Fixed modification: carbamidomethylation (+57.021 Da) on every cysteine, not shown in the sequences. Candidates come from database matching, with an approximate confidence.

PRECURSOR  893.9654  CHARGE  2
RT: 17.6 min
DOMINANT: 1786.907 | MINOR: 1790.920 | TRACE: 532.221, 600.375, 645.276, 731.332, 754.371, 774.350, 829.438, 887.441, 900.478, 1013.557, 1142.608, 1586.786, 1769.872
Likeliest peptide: SLDSELEIANDPDKIK, 90%
Modified residues: none | Elemental formula: C76H127N19O30 | Calculated mass: 1785.8996 Da | Precursor mass error: +9.3 ppm | Share of listed intensity explained: 89% | Backbone bonds with an ion: 7 of 15 | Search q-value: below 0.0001 | Species: Mus musculus | Precursor neutral mass: 1785.916 Da
Matched peaks: parent at 1786.907; y14 at 1586.786; y10 at 1142.608; y8 at 900.478; y5 at 600.375; y7 at 829.438; y9 at 1013.557; b8 at 887.441; b5 at 532.221; b7 at 774.350

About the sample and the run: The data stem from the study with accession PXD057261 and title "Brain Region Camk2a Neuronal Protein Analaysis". Sample: Mus musculus. Experimental condition: extract: BONCAT-labelled protein enrichment (DBCO beads). Digestion: trypsin. Instrument for these spectra: timsTOF Pro.